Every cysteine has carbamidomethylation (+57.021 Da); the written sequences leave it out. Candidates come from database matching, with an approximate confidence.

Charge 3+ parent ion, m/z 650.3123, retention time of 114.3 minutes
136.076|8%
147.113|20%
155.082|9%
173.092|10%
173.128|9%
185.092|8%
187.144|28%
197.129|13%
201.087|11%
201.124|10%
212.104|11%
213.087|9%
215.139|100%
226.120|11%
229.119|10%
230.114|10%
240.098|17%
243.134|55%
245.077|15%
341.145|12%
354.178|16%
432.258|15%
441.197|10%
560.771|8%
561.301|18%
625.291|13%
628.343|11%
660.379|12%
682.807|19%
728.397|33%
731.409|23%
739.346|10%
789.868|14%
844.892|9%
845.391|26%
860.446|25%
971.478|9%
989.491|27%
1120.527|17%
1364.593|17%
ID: LEQTLDEMEEAVEREK (near certain)
Monoisotopic mass: 1947.9095 Da | Explained intensity: 71% | Bond coverage: 12 of 15 | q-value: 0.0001 | Source protein: Myosin-1 (myo-1, P02567) | Location: 1034-1049 | Species: Caenorhabditis elegans | Neutral mass: 1947.915 Da | Order taken from the database: L1-E2, A11-V12, R14-E15
Annotated peaks:
mz,ion
147.113,y1
173.092,internal EA-CO
201.087,internal EA
201.124,internal LD-CO
212.104,internal QT-H2O
215.139,a2
229.119,internal LD
230.114,internal QT
243.134,b2
245.077,internal DE
432.258,y3
560.771,y9++
561.301,y4
625.291,y10++
682.807,y11++
731.409,y6
739.346,y12++
789.868,y13++
844.892,y14-H2O++
845.391,y14-NH3++
860.446,y7
971.478,y8-H2O
989.491,y8
1120.527,y9
1364.593,y11

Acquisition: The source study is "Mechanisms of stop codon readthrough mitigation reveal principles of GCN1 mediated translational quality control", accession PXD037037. The study covers Caenorhabditis elegans and Homo sapiens. Protein cleavage by trypsin. The measurements used Q Exactive HF as the mass spectrometer and HCD for fragmentation.